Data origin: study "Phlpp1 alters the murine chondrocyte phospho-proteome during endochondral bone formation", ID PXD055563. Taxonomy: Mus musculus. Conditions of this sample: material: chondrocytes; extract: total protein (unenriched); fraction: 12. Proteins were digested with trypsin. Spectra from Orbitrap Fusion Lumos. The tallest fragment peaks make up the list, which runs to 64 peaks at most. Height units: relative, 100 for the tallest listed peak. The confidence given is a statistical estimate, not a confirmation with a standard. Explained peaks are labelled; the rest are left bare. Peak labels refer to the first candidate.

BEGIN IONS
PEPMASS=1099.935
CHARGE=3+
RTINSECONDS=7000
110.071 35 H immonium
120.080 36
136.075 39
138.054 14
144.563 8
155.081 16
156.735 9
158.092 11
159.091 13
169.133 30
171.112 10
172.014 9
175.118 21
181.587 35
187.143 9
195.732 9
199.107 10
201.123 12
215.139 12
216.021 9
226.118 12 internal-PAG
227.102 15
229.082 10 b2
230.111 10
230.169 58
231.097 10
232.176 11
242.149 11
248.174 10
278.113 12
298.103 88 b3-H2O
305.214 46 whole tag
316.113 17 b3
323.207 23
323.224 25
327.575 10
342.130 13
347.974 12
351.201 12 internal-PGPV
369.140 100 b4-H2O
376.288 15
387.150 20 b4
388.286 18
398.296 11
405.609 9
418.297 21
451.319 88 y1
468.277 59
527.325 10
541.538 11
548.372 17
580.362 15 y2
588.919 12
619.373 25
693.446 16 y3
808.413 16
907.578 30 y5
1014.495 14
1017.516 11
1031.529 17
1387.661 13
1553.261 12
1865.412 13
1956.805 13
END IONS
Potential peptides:
1. [Acetyl]-GESALEPGPVPETPAGGPVHAVTVVTLLEK[TMTpro] (tentative)